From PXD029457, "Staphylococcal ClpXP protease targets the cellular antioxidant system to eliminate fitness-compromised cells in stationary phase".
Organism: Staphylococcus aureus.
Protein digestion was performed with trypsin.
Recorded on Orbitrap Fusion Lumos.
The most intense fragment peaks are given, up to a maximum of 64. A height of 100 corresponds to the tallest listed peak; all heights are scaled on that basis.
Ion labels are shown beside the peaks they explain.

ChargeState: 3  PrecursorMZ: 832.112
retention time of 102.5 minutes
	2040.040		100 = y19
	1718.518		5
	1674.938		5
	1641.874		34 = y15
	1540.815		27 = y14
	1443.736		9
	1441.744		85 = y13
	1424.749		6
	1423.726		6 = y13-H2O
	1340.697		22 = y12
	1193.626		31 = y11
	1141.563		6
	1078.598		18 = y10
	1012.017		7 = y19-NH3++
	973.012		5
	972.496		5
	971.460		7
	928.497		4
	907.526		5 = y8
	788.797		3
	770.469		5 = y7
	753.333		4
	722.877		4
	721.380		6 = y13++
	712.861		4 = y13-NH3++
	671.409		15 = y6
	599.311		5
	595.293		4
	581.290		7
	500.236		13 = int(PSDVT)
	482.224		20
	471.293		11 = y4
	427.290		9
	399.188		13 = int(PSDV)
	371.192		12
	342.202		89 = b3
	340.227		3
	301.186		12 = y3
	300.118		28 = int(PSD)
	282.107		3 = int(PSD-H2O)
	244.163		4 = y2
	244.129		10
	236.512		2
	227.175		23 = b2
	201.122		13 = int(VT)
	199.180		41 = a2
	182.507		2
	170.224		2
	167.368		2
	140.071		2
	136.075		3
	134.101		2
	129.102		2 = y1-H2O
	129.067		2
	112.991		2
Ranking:
1. IIDIPSDVTVTFDGNHVTVK[Acetyl]GPK, 0.90
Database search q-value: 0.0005
Protein match: Large ribosomal subunit protein uL6 (rplF, Q99S36)
Location: 8-30
Taxon: Staphylococcus aureus
Order not fixed by the main ion series: P5-V8, G14-N15, T18-V19, P22-K23